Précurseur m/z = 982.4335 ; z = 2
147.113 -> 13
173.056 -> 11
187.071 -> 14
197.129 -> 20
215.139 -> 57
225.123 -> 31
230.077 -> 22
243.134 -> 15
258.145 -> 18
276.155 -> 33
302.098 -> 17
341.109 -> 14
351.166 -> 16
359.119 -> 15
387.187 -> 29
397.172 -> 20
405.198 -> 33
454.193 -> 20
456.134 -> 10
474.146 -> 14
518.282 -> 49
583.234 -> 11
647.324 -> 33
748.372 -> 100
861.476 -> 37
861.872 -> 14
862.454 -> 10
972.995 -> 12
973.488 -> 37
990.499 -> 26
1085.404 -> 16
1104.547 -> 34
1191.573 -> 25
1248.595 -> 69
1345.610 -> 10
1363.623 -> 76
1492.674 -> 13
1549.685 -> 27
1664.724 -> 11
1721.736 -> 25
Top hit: ELGDGEDGSNEITELEEK
Confidence in the match: 0.99
Modifications: none; Calculated mass: 1962.8542 Da; Error: -0.9 ppm; Matched intensity: 83%; Bonds covered: 15 of 17; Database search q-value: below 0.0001; Taxon: Paracoccus denitrificans
Fragment ions:
| m/z | ion |
|---|---|
| 748.372 | y6+ |
| 1363.623 | y12+ |
| 1248.595 | y11+ |
| 215.139 | a2+ |
| 518.282 | y4+ |
| 1104.547 | y9+ |
| 405.198 | y3+ |
| 647.324 | y5+ |
| 276.155 | y2+ |
| 225.123 | b2-H2O+ |
| 387.187 | y3-H2O+ |
| 1549.685 | y14+ |
| 990.499 | y8+ |
| 1721.736 | y16+ |
| 1191.573 | y10+ |
| 230.077 | internal GDG |
| 397.172 | b4-H2O+ |
| 454.193 | b5-H2O+ |
| 258.145 | y2-H2O+ |
| 302.098 | internal DGE |
| 1085.404 | b11-H2O+ |
| 359.119 | internal GDGE |
| 243.134 | b2+ |
| 187.071 | internal GE |
| 1492.674 | y13+ |
| 147.113 | y1+ |
| 583.234 | b6-H2O+ |
| 1664.724 | y15+ |
| 173.056 | internal GD |
| 1345.610 | y12-H2O+ |

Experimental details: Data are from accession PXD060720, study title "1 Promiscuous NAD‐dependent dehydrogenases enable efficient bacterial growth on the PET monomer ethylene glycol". Sample origin: Paracoccus denitrificans SD1. Digestion: trypsin. Run on Orbitrap Exploris 480, fragmented with HCD.